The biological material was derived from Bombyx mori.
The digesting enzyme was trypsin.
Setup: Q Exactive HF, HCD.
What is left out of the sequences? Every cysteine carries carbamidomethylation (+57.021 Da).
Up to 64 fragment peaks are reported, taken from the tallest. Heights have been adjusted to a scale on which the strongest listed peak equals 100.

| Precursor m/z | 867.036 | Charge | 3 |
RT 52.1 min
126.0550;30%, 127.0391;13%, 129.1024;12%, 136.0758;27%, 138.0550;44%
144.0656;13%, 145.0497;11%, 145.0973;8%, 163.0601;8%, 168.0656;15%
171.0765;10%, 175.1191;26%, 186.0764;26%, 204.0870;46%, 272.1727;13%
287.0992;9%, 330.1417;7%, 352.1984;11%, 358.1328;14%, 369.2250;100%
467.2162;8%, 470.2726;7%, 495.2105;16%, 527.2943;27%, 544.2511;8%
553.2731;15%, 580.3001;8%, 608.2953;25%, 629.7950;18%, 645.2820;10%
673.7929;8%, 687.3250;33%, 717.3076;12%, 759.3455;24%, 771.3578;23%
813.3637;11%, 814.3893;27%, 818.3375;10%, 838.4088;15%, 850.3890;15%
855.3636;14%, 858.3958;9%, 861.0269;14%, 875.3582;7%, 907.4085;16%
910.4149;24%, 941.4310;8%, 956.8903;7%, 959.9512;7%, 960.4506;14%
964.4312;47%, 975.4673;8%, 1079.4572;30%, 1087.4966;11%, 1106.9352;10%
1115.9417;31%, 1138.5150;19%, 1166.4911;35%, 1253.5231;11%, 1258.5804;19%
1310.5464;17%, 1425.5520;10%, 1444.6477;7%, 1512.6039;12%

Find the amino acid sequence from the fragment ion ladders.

A precursor at m/z 867.036 with charge 3+ means a neutral mass of 2598.086 Da.

y series from the C-terminal end, starting value H2O + H+ (19.018):
y1 175.1191: +156.1013 = R
y2 272.1727: +97.0536 = P
y3 369.2250: +97.0523 = P
y4 470.2726: +101.0476 = T
y5 527.2943: +57.0217 = G
y6 687.3250: +160.0307 = C(+57.02)
y7 850.3890: +163.0640 = Y
y8 907.4085: +57.0195 = G
y9 964.4312: +57.0227 = G
y10 1079.4572: +115.0260 = D
y11 1166.4911: +87.0339 = S
y12 1253.5231: +87.0320 = S
y13 1310.5464: +57.0233 = G
y15 1512.6039: +202.0575 = perhaps D + S (order unknown)
Remaining mass between the last y ion and MH+: 1086.49 = a stretch of undetermined residues

We read the b series from the N-terminus, starting from a proton (1.007):
b? 495.2105: +494.2032 = a stretch of undetermined residues
b? 608.2953: +113.0848 = L/I
b? 771.3578: +163.0625 = Y
b? 858.3958: +87.0380 = S
b? 1087.4966: +229.1008 = perhaps Q + T (order unknown)

Result: (494.2032 Da)LYS(229.1008 Da)(202.0575 Da)GSSDGGYCGTPPR, incomplete where a mass is shown. L stands for leucine or isoleucine, which have the same mass.

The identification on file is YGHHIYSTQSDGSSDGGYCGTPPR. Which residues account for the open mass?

YGHH weighs 494.203, for the gap of 494.2032.
TQ weighs 229.106, for the gap of 229.1008.
SD weighs 202.059, for the gap of 202.0575.
Its calculated mass is 2598.083 Da, and the precursor gives 2598.086.

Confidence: almost certain
Annotated peaks: immonium Y = 136.0758, y1 = 175.1191, y2 = 272.1727, y3-NH3 = 352.1984, y3 = 369.2250, a4 = 467.2162, y4 = 470.2726, b4 = 495.2105, y5 = 527.2943, b9 2+ = 544.2511, a5 = 580.3001, b5 = 608.2953, b11 2+ = 645.2820, b12 2+ = 673.7929, y6 = 687.3250, b13 2+ = 717.3076, b6 = 771.3578, b15 2+ = 818.3375, y7 = 850.3890, b7 = 858.3958, prec-H2O 3+ = 861.0269, b17 2+ = 875.3582, y8 = 907.4085, b8-H2O = 941.4310, b18 2+ = 956.8903, y9 = 964.4312, y10 = 1079.4572, b9 = 1087.4966, b21-H2O 2+ = 1106.9352, b21 2+ = 1115.9417, y11 = 1166.4911, y12 = 1253.5231, y13 = 1310.5464, y15 = 1512.6039